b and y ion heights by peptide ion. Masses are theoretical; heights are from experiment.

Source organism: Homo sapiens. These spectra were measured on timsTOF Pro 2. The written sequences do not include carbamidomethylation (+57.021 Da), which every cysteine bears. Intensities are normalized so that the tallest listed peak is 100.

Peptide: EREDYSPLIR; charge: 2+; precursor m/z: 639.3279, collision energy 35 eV
498.34 35 y4
530.22 91 b4
585.37 34 y5
748.44 100 y6
780.32 34 b6
863.46 29 y7
877.37 32 b7
990.45 30 b8
992.50 49 y8
1103.54 33 b9

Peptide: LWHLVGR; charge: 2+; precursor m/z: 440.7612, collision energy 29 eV
331.21 44 y3
437.23 29 b3
444.29 100 y4
581.35 68 y5
767.43 38 y6

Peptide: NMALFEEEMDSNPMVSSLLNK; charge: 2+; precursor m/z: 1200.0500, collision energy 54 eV
246.09 66 b2
317.13 72 b3
374.24 33 y3
430.21 100 b4
487.32 57 y4
574.36 36 y5
577.28 42 b5
661.39 58 y6
706.32 66 b6
760.46 34 y7
835.37 10 b7
891.50 24 y8
964.41 27 b8
988.55 61 y9
1095.45 41 b9
1102.59 38 y10
1189.62 25 y11
1210.48 24 b10
1297.51 20 b11

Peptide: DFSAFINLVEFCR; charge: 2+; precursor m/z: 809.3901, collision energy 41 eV
482.22 47 y3
611.26 47 y4
710.33 78 y5
823.41 100 y6
937.46 55 y7
1050.54 42 y8

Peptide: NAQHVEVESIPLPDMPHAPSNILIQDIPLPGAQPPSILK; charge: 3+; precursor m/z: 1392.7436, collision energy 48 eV
654.42 37 y6
659.34 51 b12^2
778.38 48 b7
907.43 29 b8
1107.54 26 b10
1258.72 72 y24^2
1330.81 34 y13
1381.75 100 y26^2

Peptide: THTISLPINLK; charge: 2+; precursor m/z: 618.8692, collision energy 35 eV
239.11 38 b2
260.20 58 y2
340.16 75 b3
374.24 6 y3
487.32 20 y4
540.28 34 b5
584.38 100 y5
653.36 25 b6
697.46 30 y6
750.41 22 b7
784.49 61 y7
863.50 31 b8
897.58 50 y8
998.62 23 y9
1090.63 15 b10

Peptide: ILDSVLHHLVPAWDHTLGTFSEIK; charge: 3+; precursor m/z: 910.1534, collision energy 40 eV
429.23 35 b4
476.27 26 y4
528.30 53 b5
564.33 74 b10^2
566.80 37 y10^2
612.86 61 b11^2
623.34 22 y5
624.32 46 y11^2
641.39 33 b6
717.36 33 y12^2
724.39 15 y6
741.42 40 b13^2
778.45 25 b7
781.41 39 y7
798.93 31 b14^2
801.40 51 y14^2
850.94 52 y15^2
894.49 19 y8
915.50 25 b8
917.98 43 b16^2
974.53 22 b17^2
976.01 100 y17^2
995.54 41 y9
1101.08 34 y19^2
1127.66 37 b10
1132.60 20 y10
1235.13 9 b22^2
1251.64 47 y22^2
1291.67 42 b23^2
1295.75 42 b12
1433.71 17 y12

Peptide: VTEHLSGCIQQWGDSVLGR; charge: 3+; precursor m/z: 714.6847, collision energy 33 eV
232.14 81 y2
345.22 39 y3
444.29 81 y4
467.22 56 b4
531.32 66 y5
563.27 78 b10^2
573.29 89 y10^2
580.31 51 b5
646.35 51 y6
667.34 54 b6
703.37 100 y7
884.39 46 b8
889.45 34 y8
899.41 41 b16^2
997.48 83 b9
1017.51 55 y9
1253.59 32 b11

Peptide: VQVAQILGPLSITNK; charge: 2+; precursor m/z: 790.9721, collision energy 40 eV
228.13 51 b2
261.16 65 y2
327.20 63 b3
362.20 63 y3
398.24 100 b4
475.29 51 y4
526.30 70 b5
562.32 69 y5
639.38 70 b6
752.47 31 b7
772.46 56 y7
809.49 42 b8
829.48 61 y8
942.56 57 y9
1055.65 41 y10
1183.70 59 y11
1254.74 30 y12
1353.81 38 y13

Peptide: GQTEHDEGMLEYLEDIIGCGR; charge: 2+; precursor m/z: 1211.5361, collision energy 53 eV
449.19 100 y4
553.24 28 b5
562.28 41 y5
790.39 99 y7
797.31 88 b7
854.33 45 b8
919.43 42 y8
985.37 31 b9
1324.62 45 y11
1437.70 36 y12

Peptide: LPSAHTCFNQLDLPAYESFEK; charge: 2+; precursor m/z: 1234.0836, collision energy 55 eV
510.26 100 y4
607.32 9 b6
639.30 57 y5
767.35 18 b7
802.36 83 y6
970.45 84 y8
1083.54 55 y9
1156.52 65 b10
1198.56 56 y10
1497.72 18 b13

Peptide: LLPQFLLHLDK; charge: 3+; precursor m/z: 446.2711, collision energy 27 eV
256.64 94 y4^2
262.14 40 y2
375.22 40 y3
512.28 35 y4
555.82 100 y9^2
599.36 56 b5
625.37 67 y5
738.45 38 y6
885.52 46 y7